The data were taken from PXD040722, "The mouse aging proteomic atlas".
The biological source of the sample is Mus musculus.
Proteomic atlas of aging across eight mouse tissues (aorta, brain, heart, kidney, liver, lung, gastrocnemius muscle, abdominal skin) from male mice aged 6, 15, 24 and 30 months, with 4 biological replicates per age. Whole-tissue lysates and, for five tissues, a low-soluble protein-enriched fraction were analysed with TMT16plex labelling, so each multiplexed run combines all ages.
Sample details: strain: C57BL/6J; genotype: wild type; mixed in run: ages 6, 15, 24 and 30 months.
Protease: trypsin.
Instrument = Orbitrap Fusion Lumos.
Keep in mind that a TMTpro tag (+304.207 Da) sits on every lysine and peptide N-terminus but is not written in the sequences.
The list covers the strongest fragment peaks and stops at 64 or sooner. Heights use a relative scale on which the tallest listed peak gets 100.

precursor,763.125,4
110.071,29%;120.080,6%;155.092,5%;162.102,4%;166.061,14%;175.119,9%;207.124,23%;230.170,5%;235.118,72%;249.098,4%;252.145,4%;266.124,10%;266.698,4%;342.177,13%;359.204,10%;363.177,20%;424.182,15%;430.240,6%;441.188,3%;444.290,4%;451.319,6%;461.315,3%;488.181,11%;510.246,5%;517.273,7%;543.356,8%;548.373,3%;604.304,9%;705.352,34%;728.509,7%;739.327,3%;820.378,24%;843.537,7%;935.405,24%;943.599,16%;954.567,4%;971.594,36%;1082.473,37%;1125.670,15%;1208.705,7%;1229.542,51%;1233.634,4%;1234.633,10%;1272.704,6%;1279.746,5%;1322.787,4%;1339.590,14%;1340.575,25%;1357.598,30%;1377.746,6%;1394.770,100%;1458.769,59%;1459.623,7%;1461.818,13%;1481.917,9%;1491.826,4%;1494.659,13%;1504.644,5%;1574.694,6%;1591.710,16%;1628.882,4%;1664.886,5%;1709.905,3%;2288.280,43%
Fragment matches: {"175.12": "y1", "359.20": "y3", "430.24": "y4", "517.27": "y5", "604.30": "y6", "705.35": "y7", "820.38": "y8", "935.41": "y9", "1082.47": "y10", "1229.54": "y11", "1357.60": "y12", "1494.66": "y13", "1591.71": "y14", "461.32": "b1", "843.54": "b5", "971.59": "b6", "1125.67": "b8", "1272.70": "b9", "1458.77": "b11", "342.18": "y3-NH3", "1339.59": "y12-H2O", "1340.58": "y12-NH3", "1574.69": "y14-NH3", "543.36": "b2-NH3", "954.57": "b6-NH3", "1208.71": "b9-CH4SO", "1279.75": "b10-CH4SO", "1394.77": "b11-CH4SO", "1491.83": "b12-CH4SO", "1628.88": "b13-CH4SO", "943.60": "a6", "207.12": "PH-CO internal", "235.12": "PH internal", "266.12": "HQ internal", "363.18": "PHQ internal", "488.18": "PGM[Oxidation]AD internal", "510.25": "PHQF internal", "110.07": "H immonium", "120.08": "F immonium"}
Putative peptide: RVPVSQPGM[Oxidation]ADPHQFFDDTSSAPSR
Assignment confidence: 0.99
Theoretical neutral mass: 3048.4684 Da; Matched intensity: 80%; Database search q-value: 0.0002; Source protein: Protein YIF1B (Yif1b, Q9CX30); Location: 23-47; Organism: Mus musculus; Order not fixed by the main ion series: V2-S5, P7-G8, A10-D11, P23-S24